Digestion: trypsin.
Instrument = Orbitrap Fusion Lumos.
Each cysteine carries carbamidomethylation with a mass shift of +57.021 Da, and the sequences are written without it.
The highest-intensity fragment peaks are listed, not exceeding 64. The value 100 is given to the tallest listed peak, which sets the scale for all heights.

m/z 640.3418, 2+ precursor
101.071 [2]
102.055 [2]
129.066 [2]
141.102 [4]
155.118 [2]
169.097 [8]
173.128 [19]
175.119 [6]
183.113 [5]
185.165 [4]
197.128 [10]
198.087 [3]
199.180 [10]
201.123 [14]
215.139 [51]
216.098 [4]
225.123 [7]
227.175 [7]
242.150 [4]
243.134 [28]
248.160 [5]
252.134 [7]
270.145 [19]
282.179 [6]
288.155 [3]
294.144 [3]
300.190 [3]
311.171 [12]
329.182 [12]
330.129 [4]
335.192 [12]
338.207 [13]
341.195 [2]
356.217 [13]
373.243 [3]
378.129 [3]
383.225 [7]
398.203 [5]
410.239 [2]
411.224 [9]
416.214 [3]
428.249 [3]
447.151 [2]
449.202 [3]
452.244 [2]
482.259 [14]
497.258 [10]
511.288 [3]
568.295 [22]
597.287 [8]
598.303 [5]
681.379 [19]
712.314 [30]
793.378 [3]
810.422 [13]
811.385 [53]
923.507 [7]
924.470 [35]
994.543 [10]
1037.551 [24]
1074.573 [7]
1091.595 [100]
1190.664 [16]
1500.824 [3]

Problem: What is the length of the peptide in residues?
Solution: The peptide is 11 residues long.

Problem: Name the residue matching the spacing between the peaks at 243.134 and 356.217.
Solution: Taking the difference yields 113.083, in agreement with leucine or isoleucine (L/I), residue mass 113.084.

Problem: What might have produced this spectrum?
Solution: EILLVDDFSTK [0.99]

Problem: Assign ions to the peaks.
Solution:
a1: 102.055
internal-IL-CO: 199.180
a2: 215.139
b2-H2O: 225.123
internal-IL: 227.175
b2: 243.134
y2: 248.160
internal-VDD: 330.129
y3: 335.192
b3-H2O: 338.207
b3: 356.217
internal-DDF: 378.129
y4: 482.259
y5: 597.287
y6: 712.314
y7-H2O: 793.378
y7: 811.385
y8: 924.470
y9: 1037.551

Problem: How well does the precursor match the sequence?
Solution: The expected m/z is 640.3426, making the error -1.3 ppm.

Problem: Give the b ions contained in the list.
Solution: b2 and b3.